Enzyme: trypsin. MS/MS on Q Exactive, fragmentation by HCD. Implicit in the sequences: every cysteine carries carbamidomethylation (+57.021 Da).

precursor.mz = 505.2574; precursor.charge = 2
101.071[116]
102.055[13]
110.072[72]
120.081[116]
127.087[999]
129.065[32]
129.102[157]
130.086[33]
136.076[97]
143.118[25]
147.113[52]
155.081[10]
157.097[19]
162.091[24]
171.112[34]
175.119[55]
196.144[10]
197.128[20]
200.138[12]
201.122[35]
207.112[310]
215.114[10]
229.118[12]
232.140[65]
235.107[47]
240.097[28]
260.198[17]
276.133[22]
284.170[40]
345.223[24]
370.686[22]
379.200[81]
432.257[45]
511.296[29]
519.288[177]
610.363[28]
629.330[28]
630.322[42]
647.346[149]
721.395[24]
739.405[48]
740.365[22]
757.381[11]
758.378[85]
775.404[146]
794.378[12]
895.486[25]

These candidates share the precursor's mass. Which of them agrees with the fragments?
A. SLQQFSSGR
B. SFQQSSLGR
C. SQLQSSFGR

Best fit: B
Looking at matched b and y ions, we get 3 for A, 8 for B and 2 for C.

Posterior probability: 99%
Marked peaks: 175.119 is y1 | 232.140 is y2 | 345.223 is y3 | 432.257 is y4 | 519.288 is y5 | 647.346 is y6 | 775.404 is y7 | 235.107 is b2 | 215.114 is y2-NH3 | 629.330 is y6-H2O | 630.322 is y6-NH3 | 758.378 is y7-NH3 | 379.200 is y7-H2O++ | 207.112 is a2 | 101.071 is imm. Q | 120.081 is imm. F